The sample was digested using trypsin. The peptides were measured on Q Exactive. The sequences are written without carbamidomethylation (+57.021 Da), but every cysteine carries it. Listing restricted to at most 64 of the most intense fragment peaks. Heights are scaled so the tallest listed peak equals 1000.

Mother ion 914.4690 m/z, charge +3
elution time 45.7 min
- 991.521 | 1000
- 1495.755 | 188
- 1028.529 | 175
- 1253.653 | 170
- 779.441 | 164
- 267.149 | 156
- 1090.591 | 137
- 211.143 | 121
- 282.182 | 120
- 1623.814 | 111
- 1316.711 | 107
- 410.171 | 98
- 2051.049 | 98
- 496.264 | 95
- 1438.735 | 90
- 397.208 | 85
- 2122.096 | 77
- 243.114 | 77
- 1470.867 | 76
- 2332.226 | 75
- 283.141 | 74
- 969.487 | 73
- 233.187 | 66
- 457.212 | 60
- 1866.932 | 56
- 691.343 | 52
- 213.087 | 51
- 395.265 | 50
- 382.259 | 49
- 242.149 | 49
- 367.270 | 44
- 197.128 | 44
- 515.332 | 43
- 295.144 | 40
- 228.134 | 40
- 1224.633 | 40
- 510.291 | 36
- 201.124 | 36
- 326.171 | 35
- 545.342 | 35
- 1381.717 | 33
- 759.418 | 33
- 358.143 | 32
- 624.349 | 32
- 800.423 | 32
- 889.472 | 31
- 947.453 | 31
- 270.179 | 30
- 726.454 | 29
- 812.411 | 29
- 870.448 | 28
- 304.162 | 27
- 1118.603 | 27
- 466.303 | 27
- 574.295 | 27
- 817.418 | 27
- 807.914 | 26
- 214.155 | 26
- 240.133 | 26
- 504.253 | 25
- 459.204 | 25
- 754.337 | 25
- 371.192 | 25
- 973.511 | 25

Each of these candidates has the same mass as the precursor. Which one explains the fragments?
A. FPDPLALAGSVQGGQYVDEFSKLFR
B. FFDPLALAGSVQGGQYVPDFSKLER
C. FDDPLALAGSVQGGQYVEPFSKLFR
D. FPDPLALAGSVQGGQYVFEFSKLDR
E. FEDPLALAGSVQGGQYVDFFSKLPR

FFDPLALAGSVQGGQYVPDFSKLER, listed as B.

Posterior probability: 99%
Matched peaks:
m/z 197.128: internal VP
m/z 211.143: internal PL
m/z 213.087: internal DP
m/z 228.134: internal VQ
m/z 242.149: internal LAG
m/z 267.149: a(2)
m/z 282.182: internal PLA
m/z 295.144: b(2)
m/z 304.162: y(2)
m/z 326.171: internal DPL
m/z 395.265: internal PLAL
m/z 397.208: internal DPLA
m/z 410.171: b(3)
m/z 466.303: internal PLALA
m/z 496.264: y(8)++
m/z 545.342: y(4)
m/z 691.343: b(6)
m/z 779.441: y(6)
m/z 812.411: y(14)++
m/z 969.487: y(18)++
m/z 973.511: y(8)-H2O
m/z 991.521: y(8)
m/z 1090.591: y(9)
m/z 1253.653: y(10)
m/z 1381.717: y(11)
m/z 1438.735: y(12)
m/z 1495.755: y(13)
m/z 1623.814: y(14)
m/z 1866.932: y(17)
m/z 2051.049: y(19)
m/z 2122.096: y(20)
m/z 2332.226: y(22)